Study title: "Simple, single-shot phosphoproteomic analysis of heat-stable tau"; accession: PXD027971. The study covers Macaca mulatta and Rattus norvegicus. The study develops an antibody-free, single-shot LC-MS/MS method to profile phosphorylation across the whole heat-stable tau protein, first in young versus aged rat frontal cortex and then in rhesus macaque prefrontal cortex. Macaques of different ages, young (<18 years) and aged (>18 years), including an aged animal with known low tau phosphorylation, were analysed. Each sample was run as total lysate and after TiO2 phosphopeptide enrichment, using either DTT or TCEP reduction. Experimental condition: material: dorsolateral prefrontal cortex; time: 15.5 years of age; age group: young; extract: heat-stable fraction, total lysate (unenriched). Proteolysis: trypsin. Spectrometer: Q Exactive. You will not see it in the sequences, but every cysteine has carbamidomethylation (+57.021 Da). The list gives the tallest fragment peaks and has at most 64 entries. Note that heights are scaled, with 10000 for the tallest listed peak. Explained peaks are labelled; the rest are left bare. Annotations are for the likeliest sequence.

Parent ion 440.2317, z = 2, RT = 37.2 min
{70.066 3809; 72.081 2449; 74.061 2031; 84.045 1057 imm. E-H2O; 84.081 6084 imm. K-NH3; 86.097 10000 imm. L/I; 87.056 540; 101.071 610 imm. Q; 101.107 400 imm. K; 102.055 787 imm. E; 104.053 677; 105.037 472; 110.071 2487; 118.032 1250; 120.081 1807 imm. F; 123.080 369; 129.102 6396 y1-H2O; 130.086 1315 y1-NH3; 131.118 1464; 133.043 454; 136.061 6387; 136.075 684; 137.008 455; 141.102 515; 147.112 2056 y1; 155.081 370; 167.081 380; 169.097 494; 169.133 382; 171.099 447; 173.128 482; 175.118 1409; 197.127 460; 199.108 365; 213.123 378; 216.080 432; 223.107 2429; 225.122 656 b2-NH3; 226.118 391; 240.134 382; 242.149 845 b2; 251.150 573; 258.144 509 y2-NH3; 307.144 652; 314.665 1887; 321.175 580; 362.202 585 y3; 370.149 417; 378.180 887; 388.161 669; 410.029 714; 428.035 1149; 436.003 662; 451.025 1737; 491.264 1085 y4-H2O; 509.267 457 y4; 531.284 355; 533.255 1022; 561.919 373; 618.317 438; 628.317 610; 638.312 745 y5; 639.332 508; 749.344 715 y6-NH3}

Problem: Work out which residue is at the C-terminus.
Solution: K = lysine.

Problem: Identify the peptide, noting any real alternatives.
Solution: LQEFSQK, 0.98